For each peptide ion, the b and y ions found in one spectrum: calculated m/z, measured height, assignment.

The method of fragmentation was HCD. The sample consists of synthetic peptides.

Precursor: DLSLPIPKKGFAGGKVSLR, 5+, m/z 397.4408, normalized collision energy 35
MZ=175.119|INT=1404 (y1)
MZ=229.118|INT=1053 (b2)
MZ=288.203|INT=351 (y2)
MZ=301.703|INT=175 (y5(2+))
MZ=316.150|INT=526 (b3)
MZ=330.214|INT=351 (y6(2+))
MZ=358.724|INT=702 (y7(2+))
MZ=375.235|INT=2983 (y3)
MZ=394.243|INT=877 (y8(2+))
MZ=416.591|INT=526 (y12(3+))
MZ=448.942|INT=10000 (y13(3+))
MZ=467.777|INT=351 (y9(2+))
MZ=474.303|INT=2280 (y4)
MZ=486.637|INT=702 (y14(3+))
MZ=496.288|INT=2106 (y10(2+))
MZ=518.987|INT=1053 (y15(3+))
MZ=560.335|INT=7017 (y11(2+))
MZ=602.398|INT=175 (y5)
MZ=624.383|INT=2808 (y12(2+))
MZ=659.420|INT=351 (y6)
MZ=672.909|INT=7720 (y13(2+))
MZ=716.441|INT=1228 (y7)
MZ=729.451|INT=351 (y14(2+))
MZ=787.478|INT=1053 (y8)
MZ=934.547|INT=351 (y9)
MZ=991.568|INT=1754 (y10)
MZ=1119.663|INT=702 (y11)

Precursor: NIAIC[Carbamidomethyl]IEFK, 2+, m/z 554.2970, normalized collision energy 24
MZ=147.113|INT=100 (y1)
MZ=228.134|INT=3301 (b2)
MZ=294.181|INT=300 (y2)
MZ=299.171|INT=1400 (b3)
MZ=405.215|INT=200 (y6(2+))
MZ=412.255|INT=200 (b4)
MZ=423.224|INT=200 (y3)
MZ=497.276|INT=200 (y8(2+))
MZ=536.308|INT=200 (y4)
MZ=696.339|INT=1400 (y5)
MZ=809.423|INT=2200 (y6)
MZ=880.460|INT=10000 (y7)

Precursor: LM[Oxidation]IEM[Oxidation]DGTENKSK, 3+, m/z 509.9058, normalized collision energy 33
MZ=147.113|INT=1500 (y1)
MZ=234.145|INT=3201 (y2)
MZ=238.645|INT=700 (y4(2+))
MZ=261.127|INT=8398 (b2)
MZ=353.690|INT=1100 (y6(2+))
MZ=362.240|INT=1500 (y3)
MZ=374.211|INT=1600 (b3)
MZ=382.201|INT=3301 (y7(2+))
MZ=439.714|INT=400 (y8(2+))
MZ=476.283|INT=3899 (y4)
MZ=503.253|INT=2300 (b4)
MZ=513.232|INT=3401 (y9(2+))
MZ=577.753|INT=3501 (y10(2+))
MZ=605.325|INT=4800 (y5)
MZ=634.295|INT=10000 (y11(2+))
MZ=650.289|INT=900 (b5)
MZ=706.373|INT=3201 (y6)
MZ=707.813|INT=4700 (y12(2+))
MZ=763.394|INT=4500 (y7)
MZ=878.421|INT=3301 (y8)
MZ=1025.457|INT=2600 (y9)
MZ=1154.499|INT=1600 (y10)

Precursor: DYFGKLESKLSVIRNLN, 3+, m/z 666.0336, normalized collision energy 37
MZ=133.061|INT=1000 (y1)
MZ=246.145|INT=200 (y2)
MZ=279.098|INT=4399 (b2)
MZ=426.166|INT=800 (b3)
MZ=483.187|INT=400 (b4)
MZ=516.289|INT=1700 (y4)
MZ=528.830|INT=200 (y9(2+))
MZ=572.346|INT=400 (y10(2+))
MZ=591.314|INT=600 (b10(2+))
MZ=611.282|INT=300 (b5)
MZ=629.373|INT=3201 (y5)
MZ=636.867|INT=200 (y11(2+))
MZ=693.409|INT=600 (y12(2+))
MZ=724.366|INT=1100 (b6)
MZ=728.441|INT=2800 (y6)
MZ=757.457|INT=700 (y13(2+))
MZ=785.967|INT=1600 (y14(2+))
MZ=815.473|INT=10000 (y7)
MZ=853.409|INT=800 (b7)
MZ=859.502|INT=1400 (y15(2+))
MZ=928.557|INT=4399 (y8)
MZ=940.441|INT=500 (b8)
MZ=1056.652|INT=500 (y9)
MZ=1143.684|INT=1000 (y10)
MZ=1272.727|INT=700 (y11)
MZ=1385.811|INT=200 (y12)

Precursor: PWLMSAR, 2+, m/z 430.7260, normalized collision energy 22
MZ=175.119|INT=200 (y1)
MZ=284.139|INT=5200 (b2)
MZ=333.188|INT=600 (y3)
MZ=382.200|INT=300 (y6(2+))
MZ=397.223|INT=1100 (b3)
MZ=464.229|INT=2900 (y4)
MZ=577.313|INT=10000 (y5)
MZ=763.392|INT=4299 (y6)

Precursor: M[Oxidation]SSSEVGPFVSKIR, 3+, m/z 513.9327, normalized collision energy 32
MZ=175.119|INT=2000 (y1)
MZ=235.075|INT=3201 (b2)
MZ=252.169|INT=600 (y4(2+))
MZ=288.203|INT=1200 (y2)
MZ=301.703|INT=600 (y5(2+))
MZ=322.107|INT=200 (b3)
MZ=375.237|INT=500 (y6(2+))
MZ=416.298|INT=1400 (y3)
MZ=423.763|INT=5498 (y7(2+))
MZ=452.274|INT=10000 (y8(2+))
MZ=501.808|INT=5098 (y9(2+))
MZ=503.330|INT=9702 (y4)
MZ=538.181|INT=900 (b5)
MZ=566.330|INT=1899 (y10(2+))
MZ=602.398|INT=6602 (y5)
MZ=609.846|INT=2800 (y11(2+))
MZ=653.362|INT=2700 (y12(2+))
MZ=694.271|INT=1000 (b7)
MZ=696.878|INT=1600 (y13(2+))
MZ=749.467|INT=4299 (y6)
MZ=846.520|INT=4800 (y7)
MZ=903.541|INT=8101 (y8)
MZ=1002.609|INT=1899 (y9)
MZ=1131.652|INT=300 (y10)

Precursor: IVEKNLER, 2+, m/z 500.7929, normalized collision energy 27
MZ=175.119|INT=1000 (y1)
MZ=213.160|INT=3701 (b2)
MZ=304.162|INT=300 (y2)
MZ=330.195|INT=600 (y5(2+))
MZ=342.202|INT=600 (b3)
MZ=394.717|INT=3401 (y6(2+))
MZ=417.246|INT=500 (y3)
MZ=444.251|INT=5898 (y7(2+))
MZ=470.297|INT=100 (b4)
MZ=531.289|INT=2800 (y4)
MZ=584.340|INT=200 (b5)
MZ=659.383|INT=2900 (y5)
MZ=788.426|INT=10000 (y6)
MZ=826.467|INT=400 (b7)
MZ=887.495|INT=1300 (y7)

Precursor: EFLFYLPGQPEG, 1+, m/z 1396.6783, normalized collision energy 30
MZ=205.082|INT=400 (y2)
MZ=277.118|INT=1300 (b2)
MZ=302.135|INT=7900 (y3)
MZ=390.202|INT=2900 (b3)
MZ=430.193|INT=400 (y4)
MZ=537.271|INT=1500 (b4)
MZ=584.267|INT=10000 (y6)
MZ=697.352|INT=1700 (y7)
MZ=700.334|INT=1801 (b5)
MZ=813.418|INT=700 (b6)
MZ=1095.551|INT=200 (b9)

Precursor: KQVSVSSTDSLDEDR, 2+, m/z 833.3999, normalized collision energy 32
MZ=175.119|INT=4199 (y1)
MZ=257.161|INT=1500 (b2)
MZ=290.146|INT=1700 (y2)
MZ=356.229|INT=2400 (b3)
MZ=419.188|INT=2800 (y3)
MZ=443.261|INT=1300 (b4)
MZ=534.215|INT=400 (y4)
MZ=542.330|INT=2600 (b5)
MZ=629.362|INT=400 (b6)
MZ=734.332|INT=3799 (y6)
MZ=769.352|INT=500 (y14(2+))
MZ=849.358|INT=1801 (y7)
MZ=932.468|INT=1100 (b9)
MZ=950.406|INT=1899 (y8)
MZ=1037.438|INT=3501 (y9)
MZ=1124.470|INT=10000 (y10)
MZ=1223.539|INT=3401 (y11)
MZ=1310.571|INT=7798 (y12)
MZ=1409.639|INT=6201 (y13)
MZ=1537.698|INT=500 (y14)

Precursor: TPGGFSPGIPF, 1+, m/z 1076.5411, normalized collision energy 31
MZ=263.139|INT=10000 (y2)
MZ=460.219|INT=1700 (b5)
MZ=530.297|INT=3701 (y5)
MZ=547.251|INT=2900 (b6)
MZ=617.329|INT=800 (y6)
MZ=701.325|INT=2400 (b8)
MZ=814.409|INT=7700 (b9)

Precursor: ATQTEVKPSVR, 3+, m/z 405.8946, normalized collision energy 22
MZ=173.092|INT=2500 (b2)
MZ=175.119|INT=200 (y1)
MZ=229.640|INT=800 (y4(2+))
MZ=293.687|INT=400 (y5(2+))
MZ=343.221|INT=900 (y6(2+))
MZ=361.219|INT=200 (y3)
MZ=402.198|INT=100 (b4)
MZ=407.743|INT=500 (y7(2+))
MZ=458.272|INT=9302 (y4)
MZ=522.296|INT=10000 (y9(2+))
MZ=572.820|INT=5601 (y10(2+))
MZ=586.367|INT=700 (y5)
MZ=685.436|INT=500 (y6)
MZ=814.478|INT=300 (y7)
MZ=915.526|INT=300 (y8)

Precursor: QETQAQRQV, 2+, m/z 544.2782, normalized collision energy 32
MZ=359.156|INT=2000 (b3)
MZ=402.246|INT=1801 (y3)
MZ=485.739|INT=2200 (b8(2+))
MZ=530.305|INT=3999 (y4)
MZ=601.342|INT=7700 (y5)
MZ=729.400|INT=4500 (y6)
MZ=830.448|INT=10000 (y7)